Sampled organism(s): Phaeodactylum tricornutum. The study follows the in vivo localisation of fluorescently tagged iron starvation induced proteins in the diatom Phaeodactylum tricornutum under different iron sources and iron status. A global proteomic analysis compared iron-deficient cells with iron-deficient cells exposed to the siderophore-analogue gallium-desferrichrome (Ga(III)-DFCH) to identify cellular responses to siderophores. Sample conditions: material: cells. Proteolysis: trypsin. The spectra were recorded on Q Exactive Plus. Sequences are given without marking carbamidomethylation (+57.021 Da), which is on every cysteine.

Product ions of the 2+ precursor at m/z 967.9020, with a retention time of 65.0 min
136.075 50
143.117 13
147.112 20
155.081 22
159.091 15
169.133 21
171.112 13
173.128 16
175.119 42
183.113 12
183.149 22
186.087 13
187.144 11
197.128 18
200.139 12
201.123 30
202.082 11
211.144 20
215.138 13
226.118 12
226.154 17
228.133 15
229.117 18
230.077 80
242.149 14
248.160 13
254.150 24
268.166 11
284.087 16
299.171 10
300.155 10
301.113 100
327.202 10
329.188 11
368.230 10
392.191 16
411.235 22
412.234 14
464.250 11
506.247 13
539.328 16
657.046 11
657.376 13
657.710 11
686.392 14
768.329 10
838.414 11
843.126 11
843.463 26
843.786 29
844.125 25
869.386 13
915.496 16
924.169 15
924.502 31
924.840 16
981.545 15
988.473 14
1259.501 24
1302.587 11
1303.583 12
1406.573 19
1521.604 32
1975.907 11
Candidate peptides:
#1 NDAIDFGW[Dioxidation]DTFDEETK [85%]
Molecular formula: C84H115N19O34
Monoisotopic mass: 1933.7854 Da
Precursor mass error: +2.1 ppm
Intensity explained: 30%
Source protein: Uncharacterized protein (PTTT1_LOCUS15334, A0A8J9T9Z0)
Location: 106-121
Taxon: Phaeodactylum tricornutum
Precursor neutral mass: 1933.789 Da
Identified fragments:
136.075 50 ?
143.117 13 ?
147.112 20 y1
155.081 22 ?
159.091 15 W immonium
169.133 21 ?
171.112 13 ?
173.128 16 ?
175.119 42 ?
183.113 12 ?
183.149 22 ?
186.087 13 ?
187.144 11 ?
197.128 18 ?
200.139 12 ?
201.123 30 ?
202.082 11 a2
211.144 20 ?
215.138 13 ?
226.118 12 ?
226.154 17 ?
228.133 15 ?
229.117 18 ?
230.077 80 b2
242.149 14 ?
248.160 13 y2
254.150 24 ?
268.166 11 ?
284.087 16 b3-NH3
299.171 10 ?
300.155 10 DAI internal
301.113 100 b3
327.202 10 ?
329.188 11 ?
368.230 10 ?
392.191 16 ?
411.235 22 ?
412.234 14 ?
464.250 11 ?
506.247 13 y4
539.328 16 ?
657.046 11 ?
657.376 13 ?
657.710 11 ?
686.392 14 ?
768.329 10 ?
838.414 11 ?
843.126 11 ?
843.463 26 ?
843.786 29 ?
844.125 25 ?
869.386 13 y7
915.496 16 ?
924.169 15 ?
924.502 31 ?
924.840 16 ?
981.545 15 ?
988.473 14 ?
1259.501 24 y10
1302.587 11 ?
1303.583 12 ?
1406.573 19 y11
1521.604 32 y12
1975.907 11 ?